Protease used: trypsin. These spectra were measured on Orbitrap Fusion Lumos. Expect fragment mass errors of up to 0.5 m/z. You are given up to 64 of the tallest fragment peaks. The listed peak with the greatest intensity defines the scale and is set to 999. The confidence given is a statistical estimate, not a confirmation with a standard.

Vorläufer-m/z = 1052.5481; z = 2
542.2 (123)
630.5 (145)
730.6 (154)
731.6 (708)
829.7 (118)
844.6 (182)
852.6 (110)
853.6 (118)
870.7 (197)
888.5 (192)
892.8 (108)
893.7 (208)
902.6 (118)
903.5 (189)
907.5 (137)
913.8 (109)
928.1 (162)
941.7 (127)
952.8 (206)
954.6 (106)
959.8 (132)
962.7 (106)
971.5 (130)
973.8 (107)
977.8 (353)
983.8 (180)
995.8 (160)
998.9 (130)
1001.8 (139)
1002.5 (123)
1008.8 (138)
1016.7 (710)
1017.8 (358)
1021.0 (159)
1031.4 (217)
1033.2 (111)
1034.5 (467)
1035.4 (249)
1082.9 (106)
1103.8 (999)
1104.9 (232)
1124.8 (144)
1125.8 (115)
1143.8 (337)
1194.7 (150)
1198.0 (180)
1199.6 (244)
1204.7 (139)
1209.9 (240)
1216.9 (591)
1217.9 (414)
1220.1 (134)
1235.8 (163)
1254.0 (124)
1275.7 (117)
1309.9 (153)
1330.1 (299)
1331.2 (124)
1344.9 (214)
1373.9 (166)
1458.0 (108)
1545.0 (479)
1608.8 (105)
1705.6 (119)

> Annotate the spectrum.
630.5 (y5); 731.6 (y6); 844.6 (y7); 959.8 (y8); 1016.7 (y9); 1103.8 (y10); 1216.9 (y11); 1458.0 (y13); 1545.0 (y14); 995.8 (y19²⁺); 888.5 (b10); 1001.8 (b11); 1373.9 (b15); 941.7 (y8-H2O); 870.7 (b10-H2O); 983.8 (b11-H2O); 1017.8 (y9 iso1); 1104.9 (y10 iso1); 1217.9 (y11 iso1)

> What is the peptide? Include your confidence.
- GGSSATVSQLLSGDITNDLIR (prob. 0.99)